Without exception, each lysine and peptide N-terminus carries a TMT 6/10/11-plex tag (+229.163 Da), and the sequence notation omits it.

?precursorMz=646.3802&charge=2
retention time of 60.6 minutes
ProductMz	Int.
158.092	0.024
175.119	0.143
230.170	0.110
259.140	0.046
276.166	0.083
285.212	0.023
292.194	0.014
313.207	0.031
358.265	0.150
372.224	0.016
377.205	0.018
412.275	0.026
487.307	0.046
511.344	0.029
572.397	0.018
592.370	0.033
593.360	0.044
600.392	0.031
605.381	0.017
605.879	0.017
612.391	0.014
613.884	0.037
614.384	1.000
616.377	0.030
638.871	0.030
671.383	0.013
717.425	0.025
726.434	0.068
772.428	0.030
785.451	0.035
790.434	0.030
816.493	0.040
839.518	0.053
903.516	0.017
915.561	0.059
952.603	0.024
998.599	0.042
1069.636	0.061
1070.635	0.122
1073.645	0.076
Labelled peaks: 175.119 y1, 276.166 y2, 616.377 y5, 717.425 y6, 816.493 y7, 915.561 y8, 377.205 b1, 790.434 b5, 903.516 b6, 158.092 y1-NH3, 259.140 y2-NH3, 372.224 y3-NH3, 412.275 b2-CH4SO, 511.344 b3-CH4SO, 612.391 b4-CH4SO, 726.434 b5-CH4SO, 772.428 b5-H2O, 839.518 b6-CH4SO, 952.603 b7-CH4SO, 614.384 p-CH4SO^2, 230.170 whole tag
ID: M[Oxidation]VVTNLLTR, probability 99%
Mods: oxidation on M1; Formula: C53[13C]4H103N14[15N]O16S; Theoretical neutral mass: 1290.7532 Da; Precursor error: -5.7 ppm; Bond coverage: 8 of 8; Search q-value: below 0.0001; Neutral mass: 1290.746 Da; Residues the ladder does not order: none

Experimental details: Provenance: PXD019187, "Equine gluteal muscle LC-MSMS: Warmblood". The sample comes from Equus caballus. Sample conditions: strain: Warmblood; material: gluteus medius muscle; mixed groups: myofibrillar myopathy and control horses in one TMT10 set; extract: RIPA buffer protein extract, tryptic peptides. The peptides result from digestion with trypsin. Which instrument? Q Exactive HF.